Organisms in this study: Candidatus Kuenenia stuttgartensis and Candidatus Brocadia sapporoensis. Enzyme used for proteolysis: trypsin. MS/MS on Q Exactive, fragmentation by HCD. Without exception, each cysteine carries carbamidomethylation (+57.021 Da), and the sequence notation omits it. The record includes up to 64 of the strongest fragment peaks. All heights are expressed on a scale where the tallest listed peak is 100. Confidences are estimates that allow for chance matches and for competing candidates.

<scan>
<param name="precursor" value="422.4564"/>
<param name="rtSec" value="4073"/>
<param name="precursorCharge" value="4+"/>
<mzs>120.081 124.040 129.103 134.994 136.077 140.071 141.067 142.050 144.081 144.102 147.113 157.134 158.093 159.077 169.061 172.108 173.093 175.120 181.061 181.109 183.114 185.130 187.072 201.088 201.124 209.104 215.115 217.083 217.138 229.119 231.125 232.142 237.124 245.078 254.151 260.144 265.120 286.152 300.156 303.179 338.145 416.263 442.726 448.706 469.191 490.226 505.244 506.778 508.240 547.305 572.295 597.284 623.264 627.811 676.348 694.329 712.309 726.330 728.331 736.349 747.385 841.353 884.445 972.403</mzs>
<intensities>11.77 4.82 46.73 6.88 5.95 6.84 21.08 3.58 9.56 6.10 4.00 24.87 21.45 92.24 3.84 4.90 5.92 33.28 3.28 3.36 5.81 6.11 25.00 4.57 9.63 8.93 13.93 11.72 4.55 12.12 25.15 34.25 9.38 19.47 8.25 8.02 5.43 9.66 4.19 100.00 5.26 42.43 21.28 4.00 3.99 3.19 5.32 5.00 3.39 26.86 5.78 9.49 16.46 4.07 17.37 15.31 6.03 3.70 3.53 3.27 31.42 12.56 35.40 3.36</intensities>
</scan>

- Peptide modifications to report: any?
  None.

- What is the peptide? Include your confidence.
  DAIDEMKHAEMLAGR
Probability correct: 99%
Alternatives: nothing close

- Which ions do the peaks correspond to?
  157.134 int AI-28 | 158.093 y1-17 | 159.077 a2 | 169.061 b2-18 | 173.093 int AE-28 | 175.120 y1 | 181.109 int HA-28 | 185.130 int AI | 187.072 b2 | 201.088 int AE | 201.124 int ID-28 | 209.104 int HA | 215.115 y2-17 | 217.083 int DE-28 | 229.119 int ID | 232.142 y2 | 245.078 int DE | 260.144 int MK | 286.152 y3-17 | 300.156 b3 | 303.179 y3 | 338.145 int HAE | 416.263 y4 | 442.726 y8(2+) | 469.191 int HAEM | 506.778 y9(2+) | 547.305 y5 | 572.295 y10(2+) | 627.811 y11-18(2+) | 676.348 y6 | 694.329 y12(2+) | 728.331 b13(2+) | 747.385 y7 | 884.445 y8

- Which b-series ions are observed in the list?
  b2, b3 and b13.

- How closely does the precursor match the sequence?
  Compared with the calculated m/z (422.4539), the error amounts to +5.9 ppm.

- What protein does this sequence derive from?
  Bacterioferritin (bfr, Q1Q315, Kuenenia stuttgartiensis), residues 48 to 62.

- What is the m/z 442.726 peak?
  It is y8(2+) at m/z 442.726: the last 8 residues (HAEMLAGR), charge 2+.